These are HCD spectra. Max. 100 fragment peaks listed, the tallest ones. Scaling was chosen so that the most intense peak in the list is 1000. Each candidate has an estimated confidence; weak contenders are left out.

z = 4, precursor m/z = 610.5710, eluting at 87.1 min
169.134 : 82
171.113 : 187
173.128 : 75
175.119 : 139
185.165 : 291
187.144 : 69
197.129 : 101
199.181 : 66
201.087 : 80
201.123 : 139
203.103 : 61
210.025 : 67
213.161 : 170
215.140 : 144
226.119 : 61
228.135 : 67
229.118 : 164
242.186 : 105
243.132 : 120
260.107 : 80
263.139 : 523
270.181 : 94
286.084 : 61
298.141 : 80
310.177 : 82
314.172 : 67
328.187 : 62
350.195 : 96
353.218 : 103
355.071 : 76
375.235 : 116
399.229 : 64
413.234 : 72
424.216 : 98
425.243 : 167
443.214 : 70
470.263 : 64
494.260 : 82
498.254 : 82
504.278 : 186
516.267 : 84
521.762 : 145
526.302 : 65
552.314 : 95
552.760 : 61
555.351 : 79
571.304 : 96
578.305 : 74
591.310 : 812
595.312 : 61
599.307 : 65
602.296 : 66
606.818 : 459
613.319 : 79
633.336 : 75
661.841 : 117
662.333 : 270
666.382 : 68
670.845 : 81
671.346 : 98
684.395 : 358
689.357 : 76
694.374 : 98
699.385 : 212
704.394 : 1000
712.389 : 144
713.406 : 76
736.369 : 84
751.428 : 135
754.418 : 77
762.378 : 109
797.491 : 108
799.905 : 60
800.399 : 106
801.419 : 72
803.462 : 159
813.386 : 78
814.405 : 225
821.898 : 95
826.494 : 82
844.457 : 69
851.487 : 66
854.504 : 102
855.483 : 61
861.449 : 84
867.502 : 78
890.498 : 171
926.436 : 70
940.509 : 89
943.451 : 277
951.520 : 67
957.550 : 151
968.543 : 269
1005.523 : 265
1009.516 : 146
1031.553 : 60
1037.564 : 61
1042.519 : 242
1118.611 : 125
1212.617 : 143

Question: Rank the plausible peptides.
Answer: LKLEAELGNMQGLVEDFKNKY
Chance of being right: 0.99

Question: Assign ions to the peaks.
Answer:
b3-H2O^2+: 169.134
b2: 242.186
int(GLV): 270.181
y2: 310.177
int(LEA): 314.172
y5^2+: 350.195
y3: 424.216
int(LEAE): 443.214
y8^2+: 521.762
y4: 552.314
b5: 555.351
y9^2+: 578.305
y10^2+: 606.818
y11-H2O^2+: 661.841
y11-NH3^2+: 662.333
b6-H2O: 666.382
y11^2+: 670.845
y11^2+ iso1: 671.346
b6: 684.395
y5: 699.385
y12^2+: 736.369
y14-NH3^2+: 813.386
y6: 814.405
y14^2+: 821.898
b8: 854.504
y7-NH3: 926.436
y7: 943.451
b9-NH3: 951.520
b9: 968.543
y8: 1042.519
y10: 1212.617

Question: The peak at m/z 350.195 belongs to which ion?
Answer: m/z 350.195 is y5^2+: the last 5 residues (FKNKY), charge 2+.

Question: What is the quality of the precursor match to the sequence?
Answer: Computed m/z 610.5702, giving +1.4 ppm error.

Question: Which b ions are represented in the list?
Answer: b2, b5, b6, b8 and b9.

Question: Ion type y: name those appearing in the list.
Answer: y2, y3, y4, y5, y6, y7, y8, y9, y10, y11, y12 and y14.